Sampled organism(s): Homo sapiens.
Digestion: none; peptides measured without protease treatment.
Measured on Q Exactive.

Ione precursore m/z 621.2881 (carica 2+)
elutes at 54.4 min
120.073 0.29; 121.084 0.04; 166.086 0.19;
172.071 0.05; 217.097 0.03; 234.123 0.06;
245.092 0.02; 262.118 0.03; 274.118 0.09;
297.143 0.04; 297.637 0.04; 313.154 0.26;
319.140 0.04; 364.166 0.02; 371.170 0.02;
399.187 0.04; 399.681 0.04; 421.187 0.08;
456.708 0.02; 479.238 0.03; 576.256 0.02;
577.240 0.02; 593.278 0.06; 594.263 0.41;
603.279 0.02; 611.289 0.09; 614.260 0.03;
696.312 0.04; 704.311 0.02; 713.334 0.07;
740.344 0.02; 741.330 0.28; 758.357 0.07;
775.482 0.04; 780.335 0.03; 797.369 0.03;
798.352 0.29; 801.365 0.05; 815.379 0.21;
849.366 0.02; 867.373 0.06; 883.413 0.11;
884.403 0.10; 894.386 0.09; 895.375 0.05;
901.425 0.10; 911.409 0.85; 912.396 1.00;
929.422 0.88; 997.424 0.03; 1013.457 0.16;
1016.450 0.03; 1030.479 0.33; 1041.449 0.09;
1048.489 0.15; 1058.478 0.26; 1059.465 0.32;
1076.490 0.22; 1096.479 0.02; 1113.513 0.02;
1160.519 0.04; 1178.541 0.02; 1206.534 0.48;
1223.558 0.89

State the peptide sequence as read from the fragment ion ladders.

Converting the precursor at m/z 621.2881 (2+) to neutral mass gives 1240.562 Da.

y-ion series, C-terminus onward, starting at 19.018 (water plus a proton):
y1 166.086: +147.068 = F
y2 313.154: +147.068 = F
y? 1016.450: +703.296 = an unassigned stretch
y? 1113.513: +97.063 = P
Delta mass, final y ion to intact peptide (MH+): 128.06 = Q

Beginning at a proton (1.007), read the b ions from the N-terminus:
b? 611.289: +610.282 = an unassigned stretch
b? 758.357: +147.068 = F
b? 815.379: +57.022 = G
b? 929.422: +114.043 = N
b? 1076.490: +147.068 = F
Interval from the last b ion to the full peptide (MH+ less H2O): 147.07 = F

Joining the ladders at b 611.289 and y 1016.450: 385.16 = an unassigned stretch

These singly charged ions give only part of the sequence: QP[385.16]FGNFF.

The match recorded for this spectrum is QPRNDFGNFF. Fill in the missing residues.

RND weighs 385.171, for the gap of 385.16.
Total: 1240.563 Da calculated, 1240.562 Da from the precursor.

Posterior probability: 99%
Fragment assignments: {"y1": 166.086, "internal-GN": 172.071, "internal-NF-CO": 234.123, "internal-NF": 262.118, "b5-H2O++": 297.143, "b5-NH3++": 297.637, "y2": 313.154, "internal-FGN": 319.140, "b6-NH3++": 371.170, "b7-H2O++": 399.187, "b7-NH3++": 399.681, "b4-NH3": 479.238, "b5-H2O": 593.278, "b5-NH3": 594.263, "b5": 611.289, "y5-NH3": 614.260, "b6-H2O": 740.344, "b6-NH3": 741.330, "b6": 758.357, "b7-H2O": 797.369, "b7-NH3": 798.352, "b7": 815.379, "a8": 901.425, "b8-H2O": 911.409, "b8-NH3": 912.396, "b8": 929.422, "y8": 1016.450, "a9": 1048.489, "b9-H2O": 1058.478, "b9-NH3": 1059.465, "b9": 1076.490, "y9-NH3": 1096.479, "y9": 1113.513}